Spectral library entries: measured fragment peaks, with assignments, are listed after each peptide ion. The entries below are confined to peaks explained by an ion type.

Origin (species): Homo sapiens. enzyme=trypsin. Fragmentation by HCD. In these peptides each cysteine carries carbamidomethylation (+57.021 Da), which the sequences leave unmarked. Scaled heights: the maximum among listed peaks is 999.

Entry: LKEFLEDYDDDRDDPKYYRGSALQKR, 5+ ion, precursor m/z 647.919
120.081 : 106 "F immonium" | 136.076 : 72 "Y immonium" | 175.119 : 196 "y1" | 226.155 : 88 "PK internal" | 242.186 : 158 "b2" | 243.134 : 59 "LE internal" | 249.124 : 170 "EF-CO internal" | 259.108 : 55 "EF-H2O internal" | 277.118 : 115 "EF internal" | 371.227 : 118 "b3" |
387.162 : 77 "DDR internal" | 457.261 : 175 "y11^3" | 489.612 : 999 "y12^3" | 502.187 : 161 "DDDR internal" | 518.298 : 65 "b4" | 539.811 : 87 "y9^2" | 618.329 : 50 "y15^3" | 621.341 : 987 "y10^2" | 656.675 : 81 "y16^3" | 676.875 : 81 "y11-NH3^2" |
685.388 : 572 "y11^2" | 695.018 : 66 "y17^3" | 733.360 : 99 "y18^3" | 733.914 : 589 "y12^2" | 787.710 : 181 "y19^3" | 826.055 : 175 "y20^3" | 869.068 : 157 "y21^3" | 869.401 : 380 "y21^3+i" | 885.375 : 236 "b14^2" | 906.768 : 96 "y22^3" |
907.096 : 265 "y22^3+i"
Probability correct: 0.99

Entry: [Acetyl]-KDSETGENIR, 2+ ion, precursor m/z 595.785
143.118 : 59 "a1" | 171.112 : 148 "b1" | 175.119 : 163 "y1" | 268.130 : 35 "b2-H2O" | 269.116 : 29 "b2-NH3" | 286.139 : 204 "b2" | 402.246 : 85 "y3" | 502.218 : 44 "b4" | 513.278 : 58 "y4-H2O" | 531.295 : 36 "y4" |
586.778 : 228 "precursor-H2O^2" | 587.273 : 999 "precursor-NH3^2" | 588.311 : 159 "y5" | 603.269 : 28 "b5" | 689.355 : 246 "y6" | 818.395 : 127 "y7" | 905.430 : 500 "y8" | 1020.455 : 608 "y9"
Probability correct: 0.99

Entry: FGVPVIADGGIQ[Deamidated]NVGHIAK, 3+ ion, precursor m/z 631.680
110.072 : 106 "H immonium" | 120.081 : 465 "F immonium" | 129.103 : 190 "y1-H2O" | 130.087 : 78 "y1-NH3" | 147.113 : 229 "y1" | 169.134 : 754 "VP-CO internal" | 177.103 : 107 "a2" | 185.165 : 205 "VI-CO internal" | 197.129 : 999 "VP internal" | 201.124 : 75 "y2-NH3" |
205.098 : 844 "b2" | 213.160 : 139 "VI internal" | 218.150 : 175 "y2" | 304.165 : 130 "b3" | 310.213 : 296 "PVI internal" | 331.234 : 109 "y3" | 381.249 : 99 "PVIA internal" | 468.296 : 85 "y4" | 496.278 : 171 "PVIAD internal" | 525.316 : 418 "y5" |
624.383 : 121 "y6" | 738.428 : 210 "y7" | 867.472 : 309 "y8" | 980.549 : 59 "y9" | 1037.570 : 83 "y10" | 1094.597 : 180 "y11" | 1209.625 : 235 "y12" | 1280.672 : 320 "y13" | 1393.754 : 187 "y14"
Probability correct: 0.98

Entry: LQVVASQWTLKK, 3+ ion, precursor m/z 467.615
129.103 : 692 "y1-H2O" | 130.087 : 225 "y1-NH3" | 147.113 : 432 "y1" | 159.092 : 308 "W immonium" | 225.124 : 416 "b2-NH3" | 242.150 : 999 "b2" | 270.181 : 95 "VVA internal" | 275.208 : 316 "y2" | 327.203 : 85 "QVV internal" | 341.219 : 776 "b3" |
388.292 : 171 "y3" | 489.341 : 331 "y4" | 675.419 : 402 "y5" | 803.476 : 112 "y6" | 890.511 : 419 "y7" | 944.525 : 96 "y8-NH3" | 961.548 : 906 "y8" | 1060.615 : 185 "y9"
Probability correct: 0.99